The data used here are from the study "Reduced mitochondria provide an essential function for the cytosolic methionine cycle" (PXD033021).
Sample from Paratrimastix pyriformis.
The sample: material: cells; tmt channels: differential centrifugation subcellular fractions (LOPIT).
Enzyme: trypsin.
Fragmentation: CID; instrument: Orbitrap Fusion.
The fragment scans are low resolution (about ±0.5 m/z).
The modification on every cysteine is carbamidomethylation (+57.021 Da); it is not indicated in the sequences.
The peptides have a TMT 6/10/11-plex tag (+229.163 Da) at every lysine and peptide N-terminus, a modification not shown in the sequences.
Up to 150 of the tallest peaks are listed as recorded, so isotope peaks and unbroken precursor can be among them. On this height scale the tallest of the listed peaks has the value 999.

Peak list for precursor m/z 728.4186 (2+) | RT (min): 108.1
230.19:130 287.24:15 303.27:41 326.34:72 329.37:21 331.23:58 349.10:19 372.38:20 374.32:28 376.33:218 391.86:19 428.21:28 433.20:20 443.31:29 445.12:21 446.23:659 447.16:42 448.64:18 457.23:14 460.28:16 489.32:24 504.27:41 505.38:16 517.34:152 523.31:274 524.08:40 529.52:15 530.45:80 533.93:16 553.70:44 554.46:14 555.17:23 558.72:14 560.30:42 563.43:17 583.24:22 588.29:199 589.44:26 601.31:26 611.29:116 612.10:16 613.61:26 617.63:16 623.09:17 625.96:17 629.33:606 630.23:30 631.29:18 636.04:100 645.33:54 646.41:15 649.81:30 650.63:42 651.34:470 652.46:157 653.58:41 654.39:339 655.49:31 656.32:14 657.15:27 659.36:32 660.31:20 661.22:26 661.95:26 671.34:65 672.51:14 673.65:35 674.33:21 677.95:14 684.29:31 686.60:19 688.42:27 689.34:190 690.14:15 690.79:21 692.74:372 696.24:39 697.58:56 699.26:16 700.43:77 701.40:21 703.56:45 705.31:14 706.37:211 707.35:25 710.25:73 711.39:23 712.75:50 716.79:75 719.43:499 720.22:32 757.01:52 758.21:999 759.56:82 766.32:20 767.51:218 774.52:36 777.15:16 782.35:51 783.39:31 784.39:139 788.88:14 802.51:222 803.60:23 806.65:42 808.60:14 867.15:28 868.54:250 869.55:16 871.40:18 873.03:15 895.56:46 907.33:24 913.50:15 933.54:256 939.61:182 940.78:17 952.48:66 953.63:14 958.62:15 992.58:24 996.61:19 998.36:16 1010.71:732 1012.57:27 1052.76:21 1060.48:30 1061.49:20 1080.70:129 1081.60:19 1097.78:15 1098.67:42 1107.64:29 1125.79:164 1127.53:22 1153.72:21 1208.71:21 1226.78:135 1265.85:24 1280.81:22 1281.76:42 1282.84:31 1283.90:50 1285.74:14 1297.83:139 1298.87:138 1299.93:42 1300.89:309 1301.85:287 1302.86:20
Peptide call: TDAATLMFK - 0.99
Modifications: only the fixed ones
Chemical formula: C60[13C]8H112N12[15N]2O18S
Calculated mass: 1454.8209 Da
Mass error: +1.2 ppm
Residues whose order the peaks leave open: none
Interpreted peaks:
303.27 a1
331.23 b1
376.33 y1
428.21 b2-H2O
446.23 b2
447.16 b2+i
489.32 a3
517.34 b3
523.31 y2
588.29 b4
589.44 b4+i
654.39 y3
655.49 y3+i
671.34 b5-H2O
672.51 b5-H2O+i
689.34 b5
690.14 b5+i
719.43 precursor-H2O^2
767.51 y4
774.52 a6
784.39 b6-H2O
802.51 b6
803.60 b6+i
868.54 y5
869.55 y5+i
933.54 b7
939.61 y6
940.78 y6+i
992.58 y7-H2O
1010.71 y7
1080.70 b8
1081.60 b8+i
1107.64 y8-H2O
1125.79 y8